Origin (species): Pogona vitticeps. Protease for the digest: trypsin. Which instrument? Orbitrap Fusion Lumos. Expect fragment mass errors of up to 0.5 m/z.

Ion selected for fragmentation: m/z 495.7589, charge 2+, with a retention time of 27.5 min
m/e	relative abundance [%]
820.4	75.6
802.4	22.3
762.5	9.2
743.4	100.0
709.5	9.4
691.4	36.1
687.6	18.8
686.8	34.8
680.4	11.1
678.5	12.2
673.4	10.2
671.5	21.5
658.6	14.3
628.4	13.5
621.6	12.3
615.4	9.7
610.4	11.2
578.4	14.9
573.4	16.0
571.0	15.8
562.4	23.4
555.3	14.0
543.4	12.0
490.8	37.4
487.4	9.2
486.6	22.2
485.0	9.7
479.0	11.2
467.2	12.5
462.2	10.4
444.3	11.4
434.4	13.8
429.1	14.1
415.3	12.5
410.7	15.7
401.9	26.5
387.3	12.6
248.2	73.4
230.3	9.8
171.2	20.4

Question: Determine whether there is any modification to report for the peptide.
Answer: No modification to report.

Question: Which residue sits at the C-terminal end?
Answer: Residue: lysine (K).

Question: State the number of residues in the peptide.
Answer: The peptide is 9 residues long.

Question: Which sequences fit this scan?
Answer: GLEEKADTK
How sure: confident, 99%

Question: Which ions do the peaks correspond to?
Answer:
| m/z | ion |
|---|---|
| 171.2 | b2+ |
| 248.2 | y2+ |
| 410.7 | y7++ |
| 429.1 | b4+ |
| 434.4 | y4+ |
| 562.4 | y5+ |
| 610.4 | b6-H2O+ |
| 628.4 | b6+ |
| 673.4 | y6-H2O+ |
| 691.4 | y6+ |
| 743.4 | b7+ |
| 802.4 | y7-H2O+ |
| 820.4 | y7+ |